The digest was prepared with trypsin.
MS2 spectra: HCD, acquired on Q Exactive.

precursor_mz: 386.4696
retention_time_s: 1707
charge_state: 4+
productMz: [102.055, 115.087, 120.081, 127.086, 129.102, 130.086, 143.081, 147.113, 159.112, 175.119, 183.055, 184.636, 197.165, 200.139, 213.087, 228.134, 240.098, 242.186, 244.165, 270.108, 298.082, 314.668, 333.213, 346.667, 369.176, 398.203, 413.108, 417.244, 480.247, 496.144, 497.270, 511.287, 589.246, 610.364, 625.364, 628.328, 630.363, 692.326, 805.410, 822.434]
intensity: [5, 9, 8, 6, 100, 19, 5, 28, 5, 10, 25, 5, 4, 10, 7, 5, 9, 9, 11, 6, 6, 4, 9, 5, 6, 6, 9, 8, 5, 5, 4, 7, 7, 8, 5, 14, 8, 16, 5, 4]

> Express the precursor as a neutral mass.
The value is 1541.849 Da, the product of (m/z − 1.00728) and 4.

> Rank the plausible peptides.
LKGPDVKLPDM(+15.99)SVK
Estimated confidence: 99%

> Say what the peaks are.
y1 at 147.113, y3 at 333.213, y4 at 480.247, y6 at 692.326, y6^2 at 346.667, y7 at 805.410, b2 at 242.186, b5 at 511.287, y1-H2O at 129.102, y1-NH3 at 130.086, y6-CH4SO at 628.328, y6-CH4SO^2 at 314.668, GPD internal at 270.108, GPDV internal at 369.176, KGPD internal at 398.203

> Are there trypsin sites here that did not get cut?
n = 2; after K2 and K7.